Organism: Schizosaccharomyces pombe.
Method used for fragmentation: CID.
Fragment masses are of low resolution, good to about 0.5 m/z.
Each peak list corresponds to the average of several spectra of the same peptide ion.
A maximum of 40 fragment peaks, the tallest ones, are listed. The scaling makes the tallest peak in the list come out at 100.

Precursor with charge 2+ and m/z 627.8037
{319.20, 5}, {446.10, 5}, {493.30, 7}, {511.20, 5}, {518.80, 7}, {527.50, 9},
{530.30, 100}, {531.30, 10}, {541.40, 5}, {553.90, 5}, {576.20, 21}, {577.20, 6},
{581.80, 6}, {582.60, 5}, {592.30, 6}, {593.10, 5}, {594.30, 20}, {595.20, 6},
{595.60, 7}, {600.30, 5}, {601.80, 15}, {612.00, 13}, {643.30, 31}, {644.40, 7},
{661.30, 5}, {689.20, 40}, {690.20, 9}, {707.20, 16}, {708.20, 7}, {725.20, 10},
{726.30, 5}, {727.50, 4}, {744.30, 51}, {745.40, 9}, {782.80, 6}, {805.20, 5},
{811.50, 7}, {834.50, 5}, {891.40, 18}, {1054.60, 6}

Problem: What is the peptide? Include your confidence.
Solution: {"EAYFTLPNGDK": "secure"}

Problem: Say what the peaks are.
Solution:
- 319.20: y3
- 493.30: b4-H2O
- 511.20: b4
- 530.30: y5
- 531.30: y5+i
- 594.30: b5-H2O
- 595.20: b5-H2O+i
- 612.00: b5
- 643.30: y6
- 644.40: y6+i
- 707.20: b6-H2O
- 708.20: b6-H2O+i
- 725.20: b6
- 744.30: y7
- 745.40: y7+i
- 891.40: y8
- 1054.60: y9

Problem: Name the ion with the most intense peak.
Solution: The peak at m/z 530.30 comes from y5, that is, the last 5 residues (PNGDK), charge 1+.

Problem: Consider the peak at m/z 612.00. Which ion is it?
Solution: The signal at m/z 612.00 corresponds to b5, namely the first 5 residues (EAYFT), charge 1+.